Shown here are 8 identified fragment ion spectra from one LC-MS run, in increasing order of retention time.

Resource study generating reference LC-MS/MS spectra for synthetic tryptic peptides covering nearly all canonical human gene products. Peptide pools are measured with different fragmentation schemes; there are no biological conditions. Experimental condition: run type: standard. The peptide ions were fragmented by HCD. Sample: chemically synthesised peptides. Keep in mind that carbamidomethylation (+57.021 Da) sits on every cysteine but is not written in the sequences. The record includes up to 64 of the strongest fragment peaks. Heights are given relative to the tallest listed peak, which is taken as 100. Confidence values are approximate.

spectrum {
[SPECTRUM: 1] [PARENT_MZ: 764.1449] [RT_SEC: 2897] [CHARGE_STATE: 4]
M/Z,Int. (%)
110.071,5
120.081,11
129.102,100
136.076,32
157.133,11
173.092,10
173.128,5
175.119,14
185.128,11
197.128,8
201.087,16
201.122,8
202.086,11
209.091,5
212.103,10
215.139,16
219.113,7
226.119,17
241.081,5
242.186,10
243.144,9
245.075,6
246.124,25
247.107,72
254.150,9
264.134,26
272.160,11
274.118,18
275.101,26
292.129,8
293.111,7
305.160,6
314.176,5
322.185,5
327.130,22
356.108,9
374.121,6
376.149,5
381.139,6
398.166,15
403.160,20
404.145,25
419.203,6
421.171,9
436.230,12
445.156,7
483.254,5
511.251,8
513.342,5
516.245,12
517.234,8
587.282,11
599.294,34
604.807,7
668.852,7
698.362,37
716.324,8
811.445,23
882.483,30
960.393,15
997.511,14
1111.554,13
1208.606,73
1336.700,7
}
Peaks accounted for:
* 175.119 = y1 +R
* 322.185 = y2 +F
* 436.230 = y3 +N
* 599.294 = y4 +Y
* 698.362 = y5 +V
* 811.445 = y6 +L
* 882.483 = y7 +A
* 997.511 = y8 +D
* 1111.554 = y9 +N
* 1208.606 = y10 +P
* 604.807 = y10^2
* 1336.700 = y11 +K
* 668.852 = y11^2
* 292.129 = b2 +QY
* 421.171 = b3 +E
* 305.160 = y2-NH3
* 419.203 = y3-NH3
* 274.118 = b2-H2O
* 275.101 = b2-NH3
* 403.160 = b3-H2O
* 404.145 = b3-NH3
* 516.245 = b4-H2O
* 517.234 = b4-NH3
* 587.282 = b5-H2O
* 716.324 = b6-H2O
* 960.393 = b8-H2O
* 264.134 = a2
* 157.133 = int LA-CO
* 173.092 = int AE-CO
* 173.128 = int LS-CO
* 185.128 = int LA
* 201.087 = int AE
* 201.122 = int LS
* 212.103 = int PN
* 242.186 = int LK
* 243.144 = int NK
* 245.075 = int ED
* 254.150 = int ALS-H2O
* 272.160 = int ALS
* 293.111 = int YE
* 327.130 = int PND
* 356.108 = int EED-H2O
* 374.121 = int EED
* 398.166 = int PNDA
* 445.156 = int AEED
* 511.251 = int PNDAL
* 120.081 = imm F
* 136.076 = imm Y
Leading candidate: QYELAEEDLNKALSLKPNDALVYNFR (99%)
Molecular formula: C137H213N35O44; Intensity explained: 70%

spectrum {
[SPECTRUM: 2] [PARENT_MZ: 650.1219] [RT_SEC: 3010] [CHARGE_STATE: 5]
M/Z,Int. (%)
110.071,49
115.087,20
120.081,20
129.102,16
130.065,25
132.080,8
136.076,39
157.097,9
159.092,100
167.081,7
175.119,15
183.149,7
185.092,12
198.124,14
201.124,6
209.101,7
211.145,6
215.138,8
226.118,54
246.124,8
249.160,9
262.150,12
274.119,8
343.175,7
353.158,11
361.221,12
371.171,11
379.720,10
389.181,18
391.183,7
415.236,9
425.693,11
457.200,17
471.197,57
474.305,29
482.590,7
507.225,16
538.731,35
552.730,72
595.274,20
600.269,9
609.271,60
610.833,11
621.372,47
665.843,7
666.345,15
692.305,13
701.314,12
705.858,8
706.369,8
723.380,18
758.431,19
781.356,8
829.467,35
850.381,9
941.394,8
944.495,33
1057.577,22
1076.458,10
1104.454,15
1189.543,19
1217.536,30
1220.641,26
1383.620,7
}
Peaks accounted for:
* 175.119 = y1 +R
* 262.150 = y2 +S
* 361.221 = y3 +V
* 474.305 = y4 +L
* 621.372 = y5 +F
* 758.431 = y6 +H
* 379.720 = y6^2
* 829.467 = y7 +A
* 415.236 = y7^2
* 944.495 = y8 +D
* 1057.577 = y9 +L
* 1220.641 = y10 +Y
* 723.380 = y12^2 +PQ
* 482.590 = y12^3
* 781.356 = b6
* 391.183 = b6^2
* 941.394 = b7 +C
* 471.197 = b7^2
* 1104.454 = b8 +Y
* 552.730 = b8^2
* 1217.536 = b9 +L
* 609.271 = b9^2
* 701.314 = b11^2 +PS
* 665.843 = y11-H2O^2
* 666.345 = y11-NH3^2
* 600.269 = b9-H2O^2
* 1383.620 = b11-H2O
* 692.305 = b11-H2O^2
* 1076.458 = a8
* 1189.543 = a9
* 157.097 = int PS-CO
* 167.081 = int PS-H2O
* 183.149 = int LP-CO
* 185.092 = int PS
* 198.124 = int PQ-CO
* 209.101 = int AH
* 211.145 = int LP
* 215.138 = int LT
* 226.118 = int PQ
* 246.124 = int SW-CO
* 274.119 = int SW
* 353.158 = int PSW-H2O
* 371.171 = int PSW
* 389.181 = int PQY
* 110.071 = imm H
* 120.081 = imm F
* 136.076 = imm Y
* 159.092 = imm W
Leading candidate: HQRTEECYLPSWLTPQYLDAHFLVSR (99%)
Molecular formula: C147H216N40O42S; Intensity explained: 82%

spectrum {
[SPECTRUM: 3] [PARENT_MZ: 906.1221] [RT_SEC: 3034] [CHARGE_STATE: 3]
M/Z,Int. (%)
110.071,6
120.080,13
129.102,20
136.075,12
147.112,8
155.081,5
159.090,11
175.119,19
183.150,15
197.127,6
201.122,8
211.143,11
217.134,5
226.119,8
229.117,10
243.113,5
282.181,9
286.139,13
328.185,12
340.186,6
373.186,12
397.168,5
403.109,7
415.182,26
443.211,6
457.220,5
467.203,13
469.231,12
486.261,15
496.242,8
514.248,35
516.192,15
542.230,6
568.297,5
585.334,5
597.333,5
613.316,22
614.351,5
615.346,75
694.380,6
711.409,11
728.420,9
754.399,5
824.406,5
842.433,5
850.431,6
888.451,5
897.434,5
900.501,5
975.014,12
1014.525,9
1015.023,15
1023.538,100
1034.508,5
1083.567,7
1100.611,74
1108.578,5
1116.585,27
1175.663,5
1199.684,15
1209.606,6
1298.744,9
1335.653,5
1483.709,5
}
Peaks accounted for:
* 175.119 = y1 +R
* 614.351 = y6
* 711.409 = y7 +P
* 1083.567 = y9 +WW
* 975.014 = y19^2
* 1023.538 = y20^2 +P
* 1116.585 = y21^2 +W
* 1209.606 = y22^2 +W
* 1335.653 = b13
* 597.333 = y6-NH3
* 694.380 = y7-NH3
* 1014.525 = y20-H2O^2
* 1015.023 = y20-NH3^2
* 467.203 = b5-H2O
* 159.090 = imm W
Leading candidate: GGPSWWPPSGVARGGPSWWPPSGVVR (90%)
Molecular formula: C128H178N36O31; Intensity explained: 30%

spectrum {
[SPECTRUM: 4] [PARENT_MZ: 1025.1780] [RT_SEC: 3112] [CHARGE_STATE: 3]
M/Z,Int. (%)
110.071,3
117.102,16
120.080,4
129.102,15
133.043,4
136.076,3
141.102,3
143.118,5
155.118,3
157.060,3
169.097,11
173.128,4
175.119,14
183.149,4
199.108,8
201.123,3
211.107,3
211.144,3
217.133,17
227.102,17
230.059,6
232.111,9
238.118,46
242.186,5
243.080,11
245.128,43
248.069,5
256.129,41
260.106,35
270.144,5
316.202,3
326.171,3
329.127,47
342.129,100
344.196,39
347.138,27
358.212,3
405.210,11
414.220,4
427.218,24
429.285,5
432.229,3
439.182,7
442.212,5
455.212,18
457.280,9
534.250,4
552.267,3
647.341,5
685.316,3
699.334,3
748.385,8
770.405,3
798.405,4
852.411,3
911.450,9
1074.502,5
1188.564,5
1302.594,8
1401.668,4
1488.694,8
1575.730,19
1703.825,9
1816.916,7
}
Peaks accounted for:
* 175.119 = y1 +R
* 405.210 = y3 +TE
* 534.250 = y4 +E
* 647.341 = y5 +L
* 748.385 = y6 +T
* 911.450 = y7 +Y
* 1074.502 = y8 +Y
* 1188.564 = y9 +N
* 1302.594 = y10 +N
* 1401.668 = y11 +V
* 1488.694 = y12 +S
* 1575.730 = y13 +S
* 1703.825 = y14 +K
* 852.411 = y14^2
* 1816.916 = y15 +L
* 260.106 = b2 +VC
* 347.138 = b3 +S
* 329.127 = b3-H2O
* 442.212 = b4-H2O
* 232.111 = a2
* 326.171 = int DIP
* 342.129 = int PED
* 344.196 = int PFV
* 358.212 = int IPF
* 427.218 = int SIPE
* 455.212 = int IPED
* 457.280 = int IPFV
* 552.267 = int PEDIP
* 699.334 = int PEDIPF
* 120.080 = imm F
* 133.043 = imm C(cam)
* 136.076 = imm Y
Leading candidate: VCSIPEDIPFVLKSSVNNYYTLETER (99%)
Molecular formula: C137H213N33O45S; Intensity explained: 59%

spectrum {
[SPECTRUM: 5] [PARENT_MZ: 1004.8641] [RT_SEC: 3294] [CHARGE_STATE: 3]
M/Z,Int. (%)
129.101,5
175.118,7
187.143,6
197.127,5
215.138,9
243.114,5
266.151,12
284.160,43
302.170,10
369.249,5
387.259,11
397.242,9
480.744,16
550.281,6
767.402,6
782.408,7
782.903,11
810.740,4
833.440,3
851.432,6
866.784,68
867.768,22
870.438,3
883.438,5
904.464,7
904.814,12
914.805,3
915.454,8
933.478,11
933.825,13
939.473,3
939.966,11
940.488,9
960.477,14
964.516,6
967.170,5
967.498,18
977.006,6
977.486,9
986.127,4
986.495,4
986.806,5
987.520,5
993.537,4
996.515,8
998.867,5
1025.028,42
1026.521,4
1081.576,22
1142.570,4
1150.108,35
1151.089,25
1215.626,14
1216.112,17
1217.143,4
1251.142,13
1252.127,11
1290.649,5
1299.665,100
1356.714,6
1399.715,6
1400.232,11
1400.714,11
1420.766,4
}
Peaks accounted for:
* 175.118 = y1 +R
* 960.477 = y7
* 480.744 = y7^2
* 782.408 = y12^2
* 883.438 = y14^2 +SD
* 939.966 = y15^2 +L
* 996.515 = y16^2 +L
* 1025.028 = y17^2 +G
* 1081.576 = y18^2 +L
* 1150.108 = y19^2 +H
* 1215.626 = y20^2 +M
* 1251.142 = y21^2 +A
* 1299.665 = y22^2 +P
* 1399.715 = y24^2 +SL
* 933.478 = y24^3
* 967.170 = y25^3 +T
* 215.138 = b2 +IT
* 302.170 = b3 +S
* 851.432 = b8
* 964.516 = b9 +L
* 987.520 = y16-H2O^2
* 1290.649 = y22-H2O^2
* 197.127 = b2-H2O
* 284.160 = b3-H2O
* 397.242 = b4-H2O
* 833.440 = b8-H2O
* 187.143 = a2
* 998.867 = p-H2O^3
* 550.281 = int PAMHL
* 782.903 = y12^2 13C
Leading candidate: ITSLPAMHLGLLSDLVYLDCQNNRIR (99%)
Molecular formula: C131H218N38O39S2; Intensity explained: 56%

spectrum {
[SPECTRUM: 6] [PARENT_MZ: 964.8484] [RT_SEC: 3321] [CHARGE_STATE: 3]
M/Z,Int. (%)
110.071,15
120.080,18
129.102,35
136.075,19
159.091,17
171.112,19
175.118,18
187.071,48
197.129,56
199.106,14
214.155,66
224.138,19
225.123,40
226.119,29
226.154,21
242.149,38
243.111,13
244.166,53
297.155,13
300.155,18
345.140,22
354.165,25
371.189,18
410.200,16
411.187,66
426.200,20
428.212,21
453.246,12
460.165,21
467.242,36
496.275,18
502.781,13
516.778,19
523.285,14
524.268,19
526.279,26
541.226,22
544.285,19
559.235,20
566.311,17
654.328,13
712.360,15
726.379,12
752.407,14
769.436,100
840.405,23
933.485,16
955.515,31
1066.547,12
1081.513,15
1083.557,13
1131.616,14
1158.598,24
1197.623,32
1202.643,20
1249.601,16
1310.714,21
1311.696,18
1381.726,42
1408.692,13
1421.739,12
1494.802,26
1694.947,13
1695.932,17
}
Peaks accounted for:
* 244.166 = y2 +PK
* 544.285 = y4 +NW
* 769.436 = y6 +PK
* 955.515 = y7 +W
* 1083.557 = y8 +Q
* 1197.623 = y9 +N
* 1310.714 = y10 +L
* 1381.726 = y11 +A
* 1494.802 = y12 +I
* 1694.947 = y14 +SI
* 242.149 = b2 +QL
* 371.189 = b3 +E
* 428.212 = b4 +G
* 1695.932 = b17
* 129.102 = y1-H2O
* 226.154 = y2-H2O
* 526.279 = y4-H2O
* 752.407 = y6-NH3
* 1066.547 = y8-NH3
* 224.138 = b2-H2O
* 225.123 = b2-NH3
* 354.165 = b3-NH3
* 410.200 = b4-H2O
* 411.187 = b4-NH3
* 523.285 = b5-H2O
* 524.268 = b5-NH3
* 1081.513 = b11-H2O
* 214.155 = a2
* 171.112 = int GL
* 187.071 = int EG
* 300.155 = int LEG
* 345.140 = int DTGA
* 159.091 = imm W
Leading candidate: QLEGLVDTGADVSIIALNQWPKNWPK (99%)
Molecular formula: C132H206N34O39; Intensity explained: 62%

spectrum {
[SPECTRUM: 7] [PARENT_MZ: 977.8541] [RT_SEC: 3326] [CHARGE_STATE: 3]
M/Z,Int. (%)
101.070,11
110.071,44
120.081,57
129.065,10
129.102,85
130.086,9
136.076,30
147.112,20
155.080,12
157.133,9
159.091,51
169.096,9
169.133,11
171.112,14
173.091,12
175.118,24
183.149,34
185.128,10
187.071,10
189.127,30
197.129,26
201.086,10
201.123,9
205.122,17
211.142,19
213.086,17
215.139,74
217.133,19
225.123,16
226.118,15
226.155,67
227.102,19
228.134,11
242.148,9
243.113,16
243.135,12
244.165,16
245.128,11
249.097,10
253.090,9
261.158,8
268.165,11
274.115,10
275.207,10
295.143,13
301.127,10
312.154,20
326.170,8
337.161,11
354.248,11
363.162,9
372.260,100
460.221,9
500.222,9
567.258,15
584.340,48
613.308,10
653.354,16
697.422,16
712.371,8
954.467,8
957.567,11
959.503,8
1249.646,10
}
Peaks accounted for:
* 147.112 = y1 +K
* 275.207 = y2 +K
* 372.260 = y3 +P
* 584.340 = y5 +PD
* 697.422 = y6 +L
* 957.567 = y8 +FI
* 959.503 = y17^2
* 243.135 = b2 +EL
* 129.102 = y1-H2O
* 130.086 = y1-NH3
* 354.248 = y3-H2O
* 1249.646 = y22-NH3^2
* 225.123 = b2-H2O
* 312.154 = b3-H2O
* 215.139 = a2
* 155.080 = int AT-H2O
* 157.133 = int LA-CO
* 173.091 = int AT
* 183.149 = int LP-CO
* 185.128 = int LA
* 201.123 = int LS
* 211.142 = int LP
* 213.086 = int PD
* 226.155 = int PK
* 261.158 = int FI
* 295.143 = int FF
* 301.127 = int HY
* 326.170 = int LPD
* 337.161 = int AQH
* 460.221 = int SSWV
* 500.222 = int AQHY
* 101.070 = imm Q
* 110.071 = imm H
* 120.081 = imm F
* 136.076 = imm Y
* 159.091 = imm W
Leading candidate: ELSSWVLAQHYVGNATAFFILPDPKK (90%)
Molecular formula: C139H207N33O37; Intensity explained: 70%

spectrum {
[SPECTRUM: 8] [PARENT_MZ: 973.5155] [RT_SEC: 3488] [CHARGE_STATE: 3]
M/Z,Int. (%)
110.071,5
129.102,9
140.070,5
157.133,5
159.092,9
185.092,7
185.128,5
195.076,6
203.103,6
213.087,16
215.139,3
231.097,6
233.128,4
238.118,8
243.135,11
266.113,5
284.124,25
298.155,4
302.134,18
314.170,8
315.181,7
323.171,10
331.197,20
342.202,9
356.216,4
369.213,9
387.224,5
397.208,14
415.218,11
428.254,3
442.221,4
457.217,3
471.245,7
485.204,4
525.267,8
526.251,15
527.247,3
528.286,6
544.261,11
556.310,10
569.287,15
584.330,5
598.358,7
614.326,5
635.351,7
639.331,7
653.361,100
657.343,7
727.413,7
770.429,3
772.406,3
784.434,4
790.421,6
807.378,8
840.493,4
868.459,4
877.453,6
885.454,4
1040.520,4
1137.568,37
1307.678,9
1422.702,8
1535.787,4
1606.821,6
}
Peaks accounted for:
* 331.197 = y3 +PSK
* 556.310 = y5 +PQ
* 653.361 = y6 +P
* 790.421 = y7 +H
* 877.453 = y8 +S
* 1040.520 = y9 +Y
* 1137.568 = y10 +P
* 569.287 = y10^2
* 1307.678 = y12 +GL
* 1422.702 = y13 +D
* 1535.787 = y14 +I
* 1606.821 = y15 +A
* 231.097 = b2 +ET
* 302.134 = b3 +A
* 415.218 = b4 +L
* 544.261 = b5 +E
* 657.343 = b6 +I
* 770.429 = b7 +L
* 885.454 = b8 +D
* 129.102 = y1-H2O
* 314.170 = y3-NH3
* 635.351 = y6-H2O
* 772.406 = y7-H2O
* 213.087 = b2-H2O
* 284.124 = b3-H2O
* 397.208 = b4-H2O
* 526.251 = b5-H2O
* 639.331 = b6-H2O
* 203.103 = a2
* 387.224 = a4
* 157.133 = int AL-CO
* 185.092 = int PS
* 185.128 = int AL
* 215.139 = int LE-CO
* 243.135 = int LE
* 315.181 = int WK
* 323.171 = int PPQ
* 342.202 = int ILD
* 356.216 = int LEI
* 471.245 = int EILD
* 110.071 = imm H
* 159.092 = imm W
Leading candidate: ETALEILDLWKAIDGLPYSHPPQPSK (99%)
Molecular formula: C135H208N32O40; Intensity explained: 81%